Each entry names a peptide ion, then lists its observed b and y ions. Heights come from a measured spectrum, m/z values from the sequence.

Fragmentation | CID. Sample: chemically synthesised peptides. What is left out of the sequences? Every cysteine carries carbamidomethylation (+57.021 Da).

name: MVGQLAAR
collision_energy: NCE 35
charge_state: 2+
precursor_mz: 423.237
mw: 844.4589
Mz: [175.119, 231.116, 246.156, 288.138, 308.182, 317.193, 357.716, 416.196, 430.277, 529.280, 558.336, 600.317, 615.357, 671.354, 714.426]
intensity: [7, 30, 6, 4, 2, 13, 8, 9, 18, 6, 5, 3, 100, 2, 10]
assignment: ["y1", "b2", "y2", "b3", "y6++", "y3", "y7++", "b4", "y4", "b5", "y5", "b6", "y6", "b7", "y7"]

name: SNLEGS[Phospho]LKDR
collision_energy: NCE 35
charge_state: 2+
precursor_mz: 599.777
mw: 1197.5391
Mz: [175.119, 202.082, 290.146, 315.166, 378.176, 418.241, 442.697, 444.209, 455.208, 499.239, 501.230, 512.721, 531.325, 556.261, 668.229, 698.323, 755.345, 884.387, 909.408, 997.471, 1024.435]
intensity: [21, 53, 38, 55, 3, 22, 7, 37, 3, 100, 23, 33, 55, 42, 2, 15, 63, 32, 8, 10, 32]
assignment: ["y1", "b2", "y2", "b3", "y6++", "y3", "y7++", "b4", "b8++", "y8++", "b5", "b9++", "y4", "y9++", "b6", "y5", "y6", "y7", "b8", "y8", "b9"]

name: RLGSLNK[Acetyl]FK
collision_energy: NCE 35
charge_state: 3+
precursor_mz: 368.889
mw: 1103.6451
Mz: [147.113, 207.627, 232.647, 264.169, 270.192, 289.668, 294.181, 321.190, 327.214, 346.211, 389.727, 406.243, 414.246, 418.237, 464.287, 474.779, 479.777, 527.330, 578.330, 641.373]
intensity: [14, 15, 6, 27, 9, 61, 59, 22, 8, 23, 3, 68, 66, 2, 50, 3, 22, 31, 100, 2]
assignment: ["y1", "b4++", "y3++", "b5++", "b2", "y4++", "y2", "b6++", "b3", "y5++", "y6++", "b7++", "b4", "y7++", "y3", "y8++", "b8++", "b5", "y4", "b6"]

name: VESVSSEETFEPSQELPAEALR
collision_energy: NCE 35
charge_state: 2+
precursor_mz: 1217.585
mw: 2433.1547
Mz: [359.240, 488.283, 559.320, 589.283, 605.825, 656.373, 718.325, 743.880, 769.457, 794.404, 847.368, 858.926, 898.499, 923.447, 948.416, 1010.479, 1026.558, 1060.013, 1095.484, 1103.529, 1113.590, 1168.050, 1210.643, 1224.527, 1321.579, 1339.685, 1408.611, 1486.754, 1536.670, 1587.801, 1665.713, 1716.844, 1778.797, 1845.886, 1932.919, 1946.887]
intensity: [6, 5, 3, 1, 2, 97, 3, 3, 54, 1, 5, 1, 19, 3, 9, 5, 9, 8, 17, 7, 9, 4, 90, 4, 13, 100, 3, 32, 7, 32, 12, 14, 34, 5, 4, 2]
assignment: ["y3", "y4", "y5", "b6", "y11++", "y6", "b7", "y13++", "y7", "y14++", "b8", "y15++", "y8", "y16++", "b9", "y18++", "y9", "y19++", "b10", "y20++", "y10", "y21++", "y11", "b11", "b12", "y12", "b13", "y13", "b14", "y14", "b15", "y15", "b16", "y16", "y17", "b18"]

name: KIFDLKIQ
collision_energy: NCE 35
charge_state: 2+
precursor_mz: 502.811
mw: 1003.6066
Mz: [147.076, 242.186, 260.160, 308.687, 309.186, 373.234, 382.221, 388.255, 389.255, 429.776, 438.763, 616.366, 617.366, 745.461, 763.435, 858.545, 876.519]
intensity: [6, 21, 22, 2, 2, 6, 1, 14, 16, 6, 10, 20, 29, 16, 100, 22, 56]
assignment: ["y1", "b2", "y2", "y5++", "b5++", "b6++", "y6++", "y3", "b3", "b7++", "y7++", "y5", "b5", "b6", "y6", "b7", "y7"]

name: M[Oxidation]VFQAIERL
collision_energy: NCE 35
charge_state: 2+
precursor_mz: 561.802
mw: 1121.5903
Mz: [247.111, 288.203, 394.180, 417.246, 438.751, 488.285, 496.255, 522.238, 530.330, 593.275, 601.367, 706.359, 729.425, 835.402, 876.494, 975.562, 991.503]
intensity: [26, 15, 24, 30, 6, 5, 100, 15, 48, 16, 40, 15, 36, 9, 90, 4, 3]
assignment: ["b2", "y2", "b3", "y3", "y7++", "y8++", "b8++", "b4", "y4", "b5", "y5", "b6", "y6", "b7", "y7", "y8", "b8"]

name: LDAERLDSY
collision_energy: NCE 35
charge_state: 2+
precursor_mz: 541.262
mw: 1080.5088
Mz: [182.081, 229.118, 269.113, 293.153, 300.155, 384.140, 391.688, 407.209, 427.206, 429.198, 450.725, 484.720, 497.224, 585.299, 653.325, 698.383, 782.368, 813.410, 853.405, 900.442, 968.432]
intensity: [48, 52, 51, 1, 9, 10, 2, 4, 14, 9, 74, 3, 11, 24, 32, 32, 22, 84, 100, 76, 19]
assignment: ["y1", "b2", "y2", "b5++", "b3", "y3", "y6++", "b7++", "y7++", "b4", "b8++", "y8++", "y4", "b5", "y5", "b6", "y6", "b7", "y7", "b8", "y8"]

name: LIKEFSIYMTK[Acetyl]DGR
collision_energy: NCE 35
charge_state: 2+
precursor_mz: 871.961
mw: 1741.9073
Mz: [347.167, 355.270, 416.252, 456.716, 484.313, 497.784, 513.258, 517.273, 556.774, 563.304, 613.828, 618.321, 630.308, 631.381, 694.829, 698.881, 718.413, 749.361, 756.394, 758.877, 784.905, 815.419, 831.497, 912.424, 994.561, 1025.508, 1112.541, 1125.601, 1226.649, 1259.609, 1388.651, 1396.755, 1511.781, 1516.746, 1568.803]
intensity: [9, 5, 5, 2, 28, 10, 6, 12, 3, 2, 6, 31, 10, 22, 5, 8, 16, 56, 14, 100, 13, 24, 51, 92, 17, 29, 57, 23, 11, 65, 41, 11, 19, 9, 6]
assignment: ["y3", "b3", "b7++", "y7++", "b4", "b8++", "y8++", "y4", "y9++", "b9++", "b10++", "y5", "y10++", "b5", "y11++", "b11++", "b6", "y6", "b12++", "y12++", "b13++", "y13++", "b7", "y7", "b8", "y8", "y9", "b9", "b10", "y10", "y11", "b11", "b12", "y12", "b13"]

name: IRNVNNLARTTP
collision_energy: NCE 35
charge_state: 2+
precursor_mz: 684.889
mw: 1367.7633
Mz: [217.118, 270.192, 329.698, 356.198, 384.235, 412.741, 448.259, 474.267, 483.304, 493.275, 526.310, 545.304, 550.296, 576.833, 597.347, 627.357, 628.347, 658.388, 711.390, 772.431, 824.474, 886.474, 895.511, 985.543, 1099.585, 1253.707, 1255.687]
intensity: [2, 17, 2, 6, 13, 9, 15, 12, 7, 2, 91, 24, 4, 26, 21, 100, 13, 33, 11, 12, 20, 28, 51, 27, 74, 4, 2]
assignment: ["y2", "b2", "y6++", "b6++", "b3", "b7++", "b8++", "y4", "b4", "y9++", "b9++", "y5", "y10++", "b10++", "b5", "b11++", "y11++", "y6", "b6", "y7", "b7", "y8", "b8", "y9", "y10", "b11", "y11"]

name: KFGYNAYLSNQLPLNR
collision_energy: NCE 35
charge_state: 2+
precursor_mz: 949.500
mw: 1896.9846
Mz: [289.162, 402.246, 479.245, 496.255, 499.299, 610.298, 612.383, 681.336, 740.441, 811.918, 844.399, 854.484, 885.452, 941.516, 957.483, 1044.515, 1054.600, 1158.558, 1217.664, 1286.616, 1288.701, 1399.700, 1402.744, 1496.753, 1565.807, 1609.837, 1622.828, 1723.880, 1769.897]
intensity: [2, 2, 1, 5, 100, 4, 23, 12, 13, 2, 17, 23, 14, 93, 9, 8, 62, 6, 53, 11, 29, 57, 26, 1, 6, 3, 19, 5, 7]
assignment: ["y2", "y3", "b8++", "b4", "y4", "b5", "y5", "b6", "y6", "y14++", "b7", "y7", "y15++", "y8", "b8", "b9", "y9", "b10", "y10", "b11", "y11", "b12", "y12", "b13", "y13", "b14", "y14", "b15", "y15"]